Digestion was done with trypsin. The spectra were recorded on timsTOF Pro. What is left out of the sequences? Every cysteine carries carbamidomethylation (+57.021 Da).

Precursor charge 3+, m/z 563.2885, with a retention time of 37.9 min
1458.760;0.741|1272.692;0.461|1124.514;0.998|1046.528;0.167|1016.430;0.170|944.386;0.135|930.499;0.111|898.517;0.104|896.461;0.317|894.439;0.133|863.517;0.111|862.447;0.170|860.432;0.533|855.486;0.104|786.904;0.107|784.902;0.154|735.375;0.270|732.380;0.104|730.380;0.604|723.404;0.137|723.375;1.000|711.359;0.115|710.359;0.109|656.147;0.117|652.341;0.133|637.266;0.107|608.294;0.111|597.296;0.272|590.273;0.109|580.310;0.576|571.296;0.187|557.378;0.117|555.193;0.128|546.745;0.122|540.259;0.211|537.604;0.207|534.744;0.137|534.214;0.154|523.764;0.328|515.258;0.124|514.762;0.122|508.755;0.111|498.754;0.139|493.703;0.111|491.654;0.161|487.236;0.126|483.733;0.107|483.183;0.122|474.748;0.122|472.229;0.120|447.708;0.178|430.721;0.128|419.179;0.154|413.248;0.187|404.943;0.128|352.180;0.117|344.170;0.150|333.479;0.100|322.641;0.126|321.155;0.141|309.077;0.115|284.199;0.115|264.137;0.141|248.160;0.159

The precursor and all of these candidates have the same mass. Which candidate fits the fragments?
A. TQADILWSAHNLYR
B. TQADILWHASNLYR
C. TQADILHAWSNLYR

Best fit: B

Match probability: 99%
Assignments:
ion	m/z
y2-NH3	321.155
y7^2	430.721
y8-H2O^2	514.762
y8-NH3^2	515.258
y8^2	523.764
y9-H2O^2	571.296
y9^2	580.310
y5	652.341
y6	723.375
y13-H2O^2	784.902
y7	860.432
y8	1046.528
y10	1272.692
y12	1458.760